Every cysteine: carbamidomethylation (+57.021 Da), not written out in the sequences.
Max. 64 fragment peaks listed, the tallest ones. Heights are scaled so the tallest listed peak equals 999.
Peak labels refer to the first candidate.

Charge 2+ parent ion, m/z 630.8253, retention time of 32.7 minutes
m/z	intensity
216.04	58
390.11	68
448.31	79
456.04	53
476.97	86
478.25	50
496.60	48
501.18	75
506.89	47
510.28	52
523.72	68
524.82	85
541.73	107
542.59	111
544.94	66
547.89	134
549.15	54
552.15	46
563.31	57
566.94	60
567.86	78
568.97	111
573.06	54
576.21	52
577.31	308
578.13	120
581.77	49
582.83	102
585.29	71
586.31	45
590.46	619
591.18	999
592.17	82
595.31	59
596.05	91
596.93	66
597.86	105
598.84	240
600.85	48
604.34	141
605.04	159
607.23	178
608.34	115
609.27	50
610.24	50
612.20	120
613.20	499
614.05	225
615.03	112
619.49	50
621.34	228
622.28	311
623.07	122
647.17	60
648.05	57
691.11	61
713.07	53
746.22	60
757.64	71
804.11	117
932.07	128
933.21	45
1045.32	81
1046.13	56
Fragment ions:
- 390.11: y4
- 476.97: y5
- 547.89: y6
- 596.05: b6-H2O
- 621.34: precursor-H2O²⁺
- 647.17: y7
- 713.07: b7
- 746.22: y8
- 932.07: y10
- 933.21: y10 iso1
- 1045.32: y11
- 1046.13: y11 iso1
Potential peptides: {"SQIGEVVASGEGK": "high"}
Formula: C52H89N15O21
Mass error: +0.2 ppm
Matched intensity: 14%
Order taken from the database: S1-Q2, G4-E5, G10-K13

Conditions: Untargeted LC-MS runs of samples labelled Opuntia (prickly pear cactus), in two groups coded E and EndoR that were acquired on different occasions. Peptides were produced with trypsin as the protease. Fragmentation type: CID. Fragment masses are of low resolution, good to about 0.5 m/z.